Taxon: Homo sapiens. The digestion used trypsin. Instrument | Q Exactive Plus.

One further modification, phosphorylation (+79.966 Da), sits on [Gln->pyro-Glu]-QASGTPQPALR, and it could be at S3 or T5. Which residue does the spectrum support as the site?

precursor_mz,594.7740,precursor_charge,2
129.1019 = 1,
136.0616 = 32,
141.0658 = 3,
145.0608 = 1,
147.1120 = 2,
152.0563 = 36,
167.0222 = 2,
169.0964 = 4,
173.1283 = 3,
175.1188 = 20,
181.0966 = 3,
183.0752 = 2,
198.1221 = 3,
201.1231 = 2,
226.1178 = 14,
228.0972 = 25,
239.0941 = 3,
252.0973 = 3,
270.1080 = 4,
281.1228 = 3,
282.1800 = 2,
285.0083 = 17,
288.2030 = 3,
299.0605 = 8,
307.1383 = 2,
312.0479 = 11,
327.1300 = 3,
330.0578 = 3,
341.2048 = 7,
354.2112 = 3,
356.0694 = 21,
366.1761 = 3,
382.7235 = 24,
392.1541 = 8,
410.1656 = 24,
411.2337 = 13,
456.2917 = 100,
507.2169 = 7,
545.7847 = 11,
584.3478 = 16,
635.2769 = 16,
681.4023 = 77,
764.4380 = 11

The observation of b3 at 270.1080 and b4 at 327.1300 is consistent with T5 and inconsistent with S3. The site is T5, and the peptide is written [Gln->pyro-Glu]-QASGT[Phospho]PQPALR.

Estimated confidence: 0.99
Annotated peaks:
mz,ion
175.12,y1
288.20,y2
456.29,y4
584.35,y5
681.40,y6
341.20,y6++
183.08,b2
270.11,b3
327.13,b4
764.44,y7-H3PO4
382.72,y7-H3PO4++
411.23,y8-H3PO4++
252.10,b3-H2O
410.17,b5-H3PO4
507.22,b6-H3PO4
635.28,b7-H3PO4
545.78,p-H3PO4++
145.06,internal SG
169.10,internal PA
198.12,internal PQ-CO
226.12,internal PQ
282.18,internal PAL